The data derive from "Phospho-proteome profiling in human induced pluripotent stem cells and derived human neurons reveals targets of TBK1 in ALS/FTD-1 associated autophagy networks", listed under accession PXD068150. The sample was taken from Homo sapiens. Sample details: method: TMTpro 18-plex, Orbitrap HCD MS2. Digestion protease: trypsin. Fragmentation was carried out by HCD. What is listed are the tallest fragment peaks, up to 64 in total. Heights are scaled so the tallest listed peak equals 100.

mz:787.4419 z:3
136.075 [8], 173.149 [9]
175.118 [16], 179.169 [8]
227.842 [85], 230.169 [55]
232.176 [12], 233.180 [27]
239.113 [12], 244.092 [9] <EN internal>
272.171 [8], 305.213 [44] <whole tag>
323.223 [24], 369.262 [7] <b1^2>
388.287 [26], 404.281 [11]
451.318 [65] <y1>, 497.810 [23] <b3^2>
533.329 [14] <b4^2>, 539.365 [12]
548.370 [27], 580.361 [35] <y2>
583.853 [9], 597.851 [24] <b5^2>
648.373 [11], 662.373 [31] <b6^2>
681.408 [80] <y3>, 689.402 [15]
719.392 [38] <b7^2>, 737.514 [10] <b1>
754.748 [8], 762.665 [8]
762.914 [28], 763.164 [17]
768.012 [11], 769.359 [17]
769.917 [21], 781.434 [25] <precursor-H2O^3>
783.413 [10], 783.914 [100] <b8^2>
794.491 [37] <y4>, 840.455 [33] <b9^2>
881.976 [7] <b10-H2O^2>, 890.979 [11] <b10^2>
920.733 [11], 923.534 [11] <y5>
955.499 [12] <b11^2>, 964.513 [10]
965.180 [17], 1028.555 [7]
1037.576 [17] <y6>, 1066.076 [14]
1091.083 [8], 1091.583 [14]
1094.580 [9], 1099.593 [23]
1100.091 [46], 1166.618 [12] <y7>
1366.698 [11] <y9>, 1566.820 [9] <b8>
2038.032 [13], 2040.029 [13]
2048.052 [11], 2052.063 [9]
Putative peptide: [TMTpro]-K[TMTpro]QEAEENEITEK[TMTpro] - 0.99
Modified residues: a TMTpro tag on the N-terminus, a TMTpro tag on K1 and a TMTpro tag on K12
Molecular formula: C83[13C]21H173N19[15N]6O35
Theoretical neutral mass: 2359.3053 Da
Error: -0.6 ppm
Explained intensity: 49%
Bond coverage: 10 of 11
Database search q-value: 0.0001
From protein: Ubiquitin carboxyl-terminal hydrolase 8 (USP8, P40818)